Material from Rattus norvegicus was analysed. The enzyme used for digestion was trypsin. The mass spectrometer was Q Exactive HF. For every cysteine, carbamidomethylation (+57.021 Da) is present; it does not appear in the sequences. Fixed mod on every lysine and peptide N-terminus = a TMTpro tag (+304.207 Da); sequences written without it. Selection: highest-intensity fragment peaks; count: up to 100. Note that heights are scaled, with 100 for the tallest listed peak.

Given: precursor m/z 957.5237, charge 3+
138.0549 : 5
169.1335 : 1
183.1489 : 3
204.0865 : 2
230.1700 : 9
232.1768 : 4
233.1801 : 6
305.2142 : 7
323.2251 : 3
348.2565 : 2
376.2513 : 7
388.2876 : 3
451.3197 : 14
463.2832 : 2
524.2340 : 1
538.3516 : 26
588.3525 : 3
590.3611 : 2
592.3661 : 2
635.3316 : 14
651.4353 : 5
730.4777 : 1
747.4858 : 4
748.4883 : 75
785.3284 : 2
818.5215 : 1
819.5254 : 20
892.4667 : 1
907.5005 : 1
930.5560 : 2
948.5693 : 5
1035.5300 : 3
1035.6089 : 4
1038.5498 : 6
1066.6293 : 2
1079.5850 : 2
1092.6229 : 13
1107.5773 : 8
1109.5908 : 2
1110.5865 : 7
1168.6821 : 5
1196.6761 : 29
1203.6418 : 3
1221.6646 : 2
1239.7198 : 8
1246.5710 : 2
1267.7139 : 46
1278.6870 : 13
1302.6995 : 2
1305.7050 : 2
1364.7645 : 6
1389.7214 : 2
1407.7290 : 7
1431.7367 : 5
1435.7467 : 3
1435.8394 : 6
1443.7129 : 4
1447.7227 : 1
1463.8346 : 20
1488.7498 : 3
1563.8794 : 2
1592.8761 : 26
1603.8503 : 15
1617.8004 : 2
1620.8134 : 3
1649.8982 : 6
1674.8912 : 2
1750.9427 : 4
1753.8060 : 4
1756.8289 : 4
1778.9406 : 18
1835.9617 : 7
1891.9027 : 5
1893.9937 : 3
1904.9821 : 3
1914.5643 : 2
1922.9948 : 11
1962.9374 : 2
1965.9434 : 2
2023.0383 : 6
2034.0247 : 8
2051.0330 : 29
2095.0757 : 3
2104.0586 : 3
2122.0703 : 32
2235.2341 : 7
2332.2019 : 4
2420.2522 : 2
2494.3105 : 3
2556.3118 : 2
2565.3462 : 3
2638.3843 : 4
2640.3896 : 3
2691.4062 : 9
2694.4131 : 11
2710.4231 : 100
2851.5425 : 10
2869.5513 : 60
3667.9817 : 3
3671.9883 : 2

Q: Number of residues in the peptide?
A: 20 residues in total.

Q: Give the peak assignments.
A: {"whole tag": 305.2142, "a1": 348.2565, "b1": 376.2513, "y1": 451.3197, "b2": 463.2832, "y2": 538.3516, "b4": 635.3316, "y3": 651.4353, "y4-H2O": 730.4777, "y4": 748.4883, "y5": 819.5254, "y6-H2O": 930.5560, "y6": 948.5693, "y7": 1035.6089, "y8": 1092.6229, "a6": 1168.6821, "b6": 1196.6761, "y9": 1221.6646, "a7": 1239.7198, "b7": 1267.7139, "y10": 1278.6870, "b8": 1364.7645, "y11-H2O": 1389.7214, "y11": 1407.7290, "a9": 1435.8394, "b9": 1463.8346, "b10": 1592.8761, "y13": 1603.8503, "b11": 1649.8982, "y14": 1674.8912, "a12": 1750.9427, "b12": 1778.9406, "b13": 1835.9617, "b14-H2O": 1904.9821, "b14": 1922.9948, "b15-H2O": 2034.0247, "b19": 2420.2522}

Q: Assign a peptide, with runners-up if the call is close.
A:
1) ASGDKEAPVEGEGSEAPISK, 0.99

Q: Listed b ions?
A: b1, b2, b4, b6, b7, b8, b9, b10, b11, b12, b13, b14 and b19.